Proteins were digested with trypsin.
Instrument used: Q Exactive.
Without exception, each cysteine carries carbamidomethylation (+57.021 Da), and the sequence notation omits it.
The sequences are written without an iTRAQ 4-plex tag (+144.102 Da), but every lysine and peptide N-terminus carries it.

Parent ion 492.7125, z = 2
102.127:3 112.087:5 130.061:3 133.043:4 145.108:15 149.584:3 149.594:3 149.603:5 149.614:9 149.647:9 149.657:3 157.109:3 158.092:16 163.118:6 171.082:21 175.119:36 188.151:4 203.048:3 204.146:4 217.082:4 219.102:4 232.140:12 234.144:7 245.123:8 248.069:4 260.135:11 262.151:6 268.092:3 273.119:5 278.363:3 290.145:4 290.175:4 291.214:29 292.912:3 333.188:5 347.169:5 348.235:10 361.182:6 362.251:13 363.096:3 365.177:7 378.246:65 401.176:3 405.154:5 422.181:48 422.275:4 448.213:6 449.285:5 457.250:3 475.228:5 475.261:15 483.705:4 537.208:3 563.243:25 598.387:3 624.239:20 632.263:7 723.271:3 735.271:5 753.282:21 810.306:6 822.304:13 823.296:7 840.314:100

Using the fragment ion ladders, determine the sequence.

The 2+ precursor ion, m/z 492.7125, has neutral mass 983.410 Da.

The y ladder begins at 19.018 (water plus a proton) and is read from the C-terminus:
y1 175.119: +156.101 = R
y2 262.151: +87.032 = S
y3 422.181: +160.030 = C(+57.02)
y4 537.208: +115.027 = D
y5 624.239: +87.031 = S
y6 753.282: +129.043 = E
What remains between the final y ion and the whole peptide (MH+)? 231.14 = S with the terminal +144.10

b ions, from the N-terminus, starting at a proton (1.007):
b1 232.140: +231.133 = S with the terminal +144.10
b2 361.182: +129.042 = E
b3 448.213: +87.031 = S
b4 563.243: +115.030 = D
b5 723.271: +160.028 = C(+57.02)
b6 810.306: +87.035 = S
Delta mass, final b ion to full peptide (MH+ minus water): 156.10 = R

Match: SESDCSR, calculated mass 983.410 Da.

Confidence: 99%
Identified fragments: 112.087 is immonium R-NH3 | 133.043 is immonium C(cam) | 145.108 is intact tag | 157.109 is y1-H2O+ | 158.092 is y1-NH3+ | 175.119 is y1+ | 204.146 is a1+ | 232.140 is b1+ | 245.123 is y2-NH3+ | 262.151 is y2+ | 333.188 is a2+ | 361.182 is b2+ | 363.096 is int(SDC) | 405.154 is y3-NH3+ | 422.181 is y3+ | 448.213 is b3+ | 483.705 is precursor-H2O++ | 537.208 is y4+ | 563.243 is b4+ | 624.239 is y5+ | 723.271 is b5+ | 735.271 is y6-H2O+ | 753.282 is y6+ | 810.306 is b6+